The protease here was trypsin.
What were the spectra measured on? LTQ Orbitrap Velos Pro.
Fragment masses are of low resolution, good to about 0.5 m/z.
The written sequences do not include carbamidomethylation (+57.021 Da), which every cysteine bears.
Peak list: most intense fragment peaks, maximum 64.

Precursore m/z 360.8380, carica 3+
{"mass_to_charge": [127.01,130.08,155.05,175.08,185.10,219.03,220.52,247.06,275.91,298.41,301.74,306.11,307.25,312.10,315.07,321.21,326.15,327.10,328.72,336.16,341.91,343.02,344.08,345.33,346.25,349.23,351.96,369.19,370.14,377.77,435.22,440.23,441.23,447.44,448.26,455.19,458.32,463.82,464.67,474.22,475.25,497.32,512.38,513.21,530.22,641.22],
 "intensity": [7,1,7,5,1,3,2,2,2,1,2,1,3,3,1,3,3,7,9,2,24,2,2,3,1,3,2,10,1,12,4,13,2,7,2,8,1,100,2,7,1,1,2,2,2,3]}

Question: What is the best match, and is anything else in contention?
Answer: GPGDWQAGHR - 0.99

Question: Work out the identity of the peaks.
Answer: 463.82 y8(2+) | 341.91 y9(3+) | 440.23 y4 | 377.77 y6(2+) | 369.19 y3 | 155.05 b2 | 127.01 a2 | 327.10 b4 | 175.08 y1 | 435.22 y7(2+) | 321.21 b6(2+) | 641.22 b6 | 312.10 y2 | 512.38 y9(2+) | 441.23 y4+i | 370.14 y3+i